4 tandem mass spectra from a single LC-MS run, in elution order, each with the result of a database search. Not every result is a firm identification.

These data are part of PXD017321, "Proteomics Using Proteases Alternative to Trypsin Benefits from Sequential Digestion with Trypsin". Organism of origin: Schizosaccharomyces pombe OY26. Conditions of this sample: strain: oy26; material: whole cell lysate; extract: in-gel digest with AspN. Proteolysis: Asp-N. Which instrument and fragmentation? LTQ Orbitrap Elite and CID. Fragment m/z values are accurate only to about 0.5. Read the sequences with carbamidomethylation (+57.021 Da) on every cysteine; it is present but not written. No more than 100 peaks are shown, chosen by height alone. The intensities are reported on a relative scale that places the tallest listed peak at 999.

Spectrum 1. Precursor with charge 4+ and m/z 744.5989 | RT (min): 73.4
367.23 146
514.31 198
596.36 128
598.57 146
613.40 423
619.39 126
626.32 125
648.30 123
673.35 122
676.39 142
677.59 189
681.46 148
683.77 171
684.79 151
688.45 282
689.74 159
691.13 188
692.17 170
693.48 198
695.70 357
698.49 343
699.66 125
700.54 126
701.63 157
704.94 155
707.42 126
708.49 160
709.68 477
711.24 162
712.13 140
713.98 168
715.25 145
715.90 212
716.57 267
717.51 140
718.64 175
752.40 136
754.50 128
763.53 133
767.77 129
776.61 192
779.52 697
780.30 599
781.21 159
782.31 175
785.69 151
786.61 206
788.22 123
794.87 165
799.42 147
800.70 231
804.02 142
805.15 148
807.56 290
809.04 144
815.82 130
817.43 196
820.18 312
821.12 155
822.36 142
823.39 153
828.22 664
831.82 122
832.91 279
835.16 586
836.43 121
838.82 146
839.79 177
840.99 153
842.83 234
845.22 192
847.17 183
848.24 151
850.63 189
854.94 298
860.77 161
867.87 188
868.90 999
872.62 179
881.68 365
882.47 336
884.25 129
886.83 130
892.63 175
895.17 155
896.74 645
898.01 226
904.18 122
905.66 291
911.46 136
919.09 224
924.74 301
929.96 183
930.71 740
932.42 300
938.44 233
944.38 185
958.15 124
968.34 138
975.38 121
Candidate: DAGETYFEKAAPHPFVYSEDTAKKSEG picked at isotope +1
Posterior probability: 0.99
Peak labels: 619.39 y6, 709.68 b13++, 779.52 y14++, 896.74 y16++

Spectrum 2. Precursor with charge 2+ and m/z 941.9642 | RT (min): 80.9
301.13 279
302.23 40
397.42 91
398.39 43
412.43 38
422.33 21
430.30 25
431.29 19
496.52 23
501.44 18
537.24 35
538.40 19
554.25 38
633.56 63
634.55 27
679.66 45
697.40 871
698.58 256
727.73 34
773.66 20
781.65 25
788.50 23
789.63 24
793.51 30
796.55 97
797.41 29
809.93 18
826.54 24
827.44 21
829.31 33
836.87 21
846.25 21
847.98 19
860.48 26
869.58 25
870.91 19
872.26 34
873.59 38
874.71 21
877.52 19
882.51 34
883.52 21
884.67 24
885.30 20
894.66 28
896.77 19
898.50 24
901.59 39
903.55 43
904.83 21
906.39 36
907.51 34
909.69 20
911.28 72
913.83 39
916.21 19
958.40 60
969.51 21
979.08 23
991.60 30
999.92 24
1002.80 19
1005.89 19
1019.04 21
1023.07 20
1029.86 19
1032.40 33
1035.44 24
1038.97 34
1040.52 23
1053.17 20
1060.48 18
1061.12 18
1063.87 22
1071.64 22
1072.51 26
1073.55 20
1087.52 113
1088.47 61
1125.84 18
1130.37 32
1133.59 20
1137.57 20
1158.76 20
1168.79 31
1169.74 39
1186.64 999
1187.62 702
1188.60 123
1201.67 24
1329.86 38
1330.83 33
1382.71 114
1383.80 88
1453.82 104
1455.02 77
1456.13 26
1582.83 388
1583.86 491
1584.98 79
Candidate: GGPENVKFEEVPVAEPGQ
Posterior probability: 0.99
Peak labels: 301.13 y3, 430.30 y4, 537.24 b6-NH3, 554.25 b6, 697.40 y7, 698.58 y7 13C, 796.55 y8, 797.41 y8 13C, 1087.52 b10, 1088.47 b10 13C, 1186.64 b11, 1187.62 b11 13C, 1201.67 y11, 1329.86 y12, 1330.83 y12 13C, 1382.71 b13, 1383.80 b13 13C, 1453.82 b14, 1582.83 b15

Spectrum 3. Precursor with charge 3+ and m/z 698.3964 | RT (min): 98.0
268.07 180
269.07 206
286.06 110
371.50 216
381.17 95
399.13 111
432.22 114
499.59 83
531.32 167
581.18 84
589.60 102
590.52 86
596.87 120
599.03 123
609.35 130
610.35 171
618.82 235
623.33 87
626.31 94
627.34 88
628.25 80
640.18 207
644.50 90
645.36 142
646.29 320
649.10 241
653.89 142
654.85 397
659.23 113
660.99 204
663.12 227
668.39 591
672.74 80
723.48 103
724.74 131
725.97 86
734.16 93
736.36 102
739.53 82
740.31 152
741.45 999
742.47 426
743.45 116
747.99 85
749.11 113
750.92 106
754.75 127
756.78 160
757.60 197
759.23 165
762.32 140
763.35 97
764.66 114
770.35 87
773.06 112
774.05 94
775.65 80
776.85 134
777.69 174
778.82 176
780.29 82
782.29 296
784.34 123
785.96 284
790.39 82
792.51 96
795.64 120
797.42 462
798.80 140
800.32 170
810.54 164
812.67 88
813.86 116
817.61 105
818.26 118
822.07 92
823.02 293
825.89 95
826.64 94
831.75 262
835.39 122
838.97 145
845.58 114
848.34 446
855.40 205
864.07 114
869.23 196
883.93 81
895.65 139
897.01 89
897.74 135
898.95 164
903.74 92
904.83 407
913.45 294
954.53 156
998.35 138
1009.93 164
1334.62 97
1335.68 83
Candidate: (ac)-DQIVKRELATGVPIVYHL
Posterior probability: 0.75
Peak labels: 268.07 b2-H2O, 269.07 y2, 286.06 b2, 399.13 b3, 432.22 y3, 531.32 y4, 599.03 b10++, 626.31 b5 or y5-H2O, 644.50 y5, 646.29 y17+++, 654.85 b17+++, 741.45 y6, 742.47 y6 13C, 831.75 b15++, 848.34 y15++, 904.83 y16++

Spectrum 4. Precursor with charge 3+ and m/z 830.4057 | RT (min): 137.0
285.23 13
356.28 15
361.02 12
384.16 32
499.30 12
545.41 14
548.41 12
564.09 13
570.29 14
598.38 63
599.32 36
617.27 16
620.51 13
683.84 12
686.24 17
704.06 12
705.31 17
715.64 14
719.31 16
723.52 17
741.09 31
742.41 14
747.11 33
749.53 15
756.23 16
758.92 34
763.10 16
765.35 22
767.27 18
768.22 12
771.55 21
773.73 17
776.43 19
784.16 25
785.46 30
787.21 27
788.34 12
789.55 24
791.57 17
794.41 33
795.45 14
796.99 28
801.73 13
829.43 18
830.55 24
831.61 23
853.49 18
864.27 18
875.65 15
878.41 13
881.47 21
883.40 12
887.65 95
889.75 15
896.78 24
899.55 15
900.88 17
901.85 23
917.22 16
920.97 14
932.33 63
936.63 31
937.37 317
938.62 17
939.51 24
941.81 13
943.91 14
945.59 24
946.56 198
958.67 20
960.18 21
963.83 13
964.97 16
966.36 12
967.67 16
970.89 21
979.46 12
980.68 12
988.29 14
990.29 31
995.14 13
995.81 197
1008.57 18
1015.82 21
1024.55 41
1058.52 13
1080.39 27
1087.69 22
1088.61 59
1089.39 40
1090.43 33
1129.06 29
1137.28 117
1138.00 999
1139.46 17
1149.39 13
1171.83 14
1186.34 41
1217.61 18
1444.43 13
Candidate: DIDCDEELVQN(deam)LLM(ox)SVVGQVPV
Posterior probability: 0.80
Peak labels: 598.38 y6, 887.65 b15-H2O++, 896.78 b15++, 937.37 b16-H2O++, 946.56 b16++, 990.29 b8, 995.81 b17++, 1024.55 b18++, 1088.61 b19++, 1129.06 b20-H2O++, 1138.00 b20++